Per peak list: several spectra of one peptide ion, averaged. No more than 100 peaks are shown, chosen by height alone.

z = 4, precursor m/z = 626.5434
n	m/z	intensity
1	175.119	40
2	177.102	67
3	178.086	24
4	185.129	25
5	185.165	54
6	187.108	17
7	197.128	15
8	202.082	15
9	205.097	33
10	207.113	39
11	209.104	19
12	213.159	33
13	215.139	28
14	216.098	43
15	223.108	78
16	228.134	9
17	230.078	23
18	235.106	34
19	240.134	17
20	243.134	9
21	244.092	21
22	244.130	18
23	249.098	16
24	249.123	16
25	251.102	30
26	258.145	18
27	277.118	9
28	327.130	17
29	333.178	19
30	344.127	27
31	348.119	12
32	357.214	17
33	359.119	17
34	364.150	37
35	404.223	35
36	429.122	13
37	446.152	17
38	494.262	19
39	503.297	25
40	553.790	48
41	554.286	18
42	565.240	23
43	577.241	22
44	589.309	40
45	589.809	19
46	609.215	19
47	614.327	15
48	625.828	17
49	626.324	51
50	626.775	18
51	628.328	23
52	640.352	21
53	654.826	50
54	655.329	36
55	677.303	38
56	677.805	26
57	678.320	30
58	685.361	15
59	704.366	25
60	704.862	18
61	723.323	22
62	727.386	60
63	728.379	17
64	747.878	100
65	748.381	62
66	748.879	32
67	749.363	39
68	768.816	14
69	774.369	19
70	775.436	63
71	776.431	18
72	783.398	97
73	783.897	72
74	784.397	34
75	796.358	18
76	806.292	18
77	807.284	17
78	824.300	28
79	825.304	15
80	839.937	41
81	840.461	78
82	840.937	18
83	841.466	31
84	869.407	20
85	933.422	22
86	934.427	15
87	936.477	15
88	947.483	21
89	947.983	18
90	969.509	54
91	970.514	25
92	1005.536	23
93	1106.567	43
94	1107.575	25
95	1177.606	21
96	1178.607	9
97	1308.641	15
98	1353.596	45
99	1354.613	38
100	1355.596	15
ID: YSDN(deam)ESQLASVMAHEISHVTQR
Certainty: probable
Next best: YSDNESQ(deam)LASVMAHEISHVTQR (unlikely)
These differ only in where the modification sits.
Modifications: deamidation on N4 | Intensity explained: 48% | From protein: Beta-barrel assembly-enhancing protease (bepA, P66948) | Protein positions: 123-144
Fragment assignments under the best match: 175.119 is y1 | 223.108 is a2 | 240.134 is int. ASV-H2O | 243.134 is y6+++ | 251.102 is b2 | 258.145 is int. ASV | 348.119 is b3-H2O | 404.223 is y3 | 503.297 is y4 | 553.790 is y9++ | 554.286 is y9++ iso1 | 589.309 is y10++ | 589.809 is y10++ iso1 | 640.352 is y5 | 654.826 is y11++ | 655.329 is y11++ iso1 | 704.366 is y12++ | 704.862 is y12++ iso1 | 727.386 is y6 | 728.379 is y6 iso1 | 747.878 is y13++ | 748.381 is y13++ iso1 | 748.879 is y13++ iso2 | 783.398 is y14++ | 783.897 is y14++ iso1 | 784.397 is y14++ iso2 | 807.284 is b7-H2O | 839.937 is y15++ | 840.461 is y7 | 841.466 is y7 iso1 | 947.483 is y17++ | 947.983 is y17++ iso1 | 969.509 is y8 | 970.514 is y8 iso1 | 1106.567 is y9 | 1107.575 is y9 iso1 | 1177.606 is y10 | 1178.607 is y10 iso1 | 1308.641 is y11

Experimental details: Species: Escherichia coli. Tandem mass spectra were obtained by HCD.